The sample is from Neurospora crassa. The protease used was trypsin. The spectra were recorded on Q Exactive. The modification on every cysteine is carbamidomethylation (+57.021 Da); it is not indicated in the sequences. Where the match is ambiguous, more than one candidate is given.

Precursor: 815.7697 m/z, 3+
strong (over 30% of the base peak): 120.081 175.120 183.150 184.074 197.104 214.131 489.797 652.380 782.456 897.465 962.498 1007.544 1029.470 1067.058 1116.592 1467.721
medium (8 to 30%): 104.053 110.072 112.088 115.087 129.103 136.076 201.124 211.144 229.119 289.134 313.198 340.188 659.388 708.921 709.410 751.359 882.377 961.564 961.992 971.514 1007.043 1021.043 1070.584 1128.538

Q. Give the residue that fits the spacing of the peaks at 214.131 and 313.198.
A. Taking the difference yields 99.067, in agreement with valine (V), residue mass 99.068.

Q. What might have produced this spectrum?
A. GRVPLEGIRPIEVFMCSVVMR (99%)

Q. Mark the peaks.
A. 104.053 (immonium M); 112.088 (immonium R-NH3); 120.081 (immonium F); 175.120 (y1); 183.150 (internal-PL-CO); 197.104 (b2-NH3); 201.124 (internal-EV-CO); 211.144 (internal-PL); 214.131 (b2); 229.119 (internal-EV); 289.134 (y2-NH3); 313.198 (b3); 340.188 (internal-PLE); 489.797 (b9++); 652.380 (b6); 659.388 (b12++); 708.921 (b13++); 751.359 (y6); 782.456 (b14++); 897.465 (y15++); 961.564 (b9-NH3); 961.992 (y16++); 962.498 (b17-H2O++); 971.514 (b17++); 1021.043 (b18++); 1029.470 (y8); 1067.058 (y18++); 1070.584 (b19++); 1116.592 (y19++); 1128.538 (y9); 1467.721 (y12)

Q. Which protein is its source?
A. Small COPII coat GTPase sar1 (vtr-7, P0C583), residues 155 to 175.

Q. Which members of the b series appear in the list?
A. b2, b3, b6, b9, b12, b13, b14, b17, b18 and b19.

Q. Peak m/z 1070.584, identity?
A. Peak m/z 1070.584 -> b19++: the first 19 residues (GRVPLEGIRPIEVFMCSVV), charge 2+.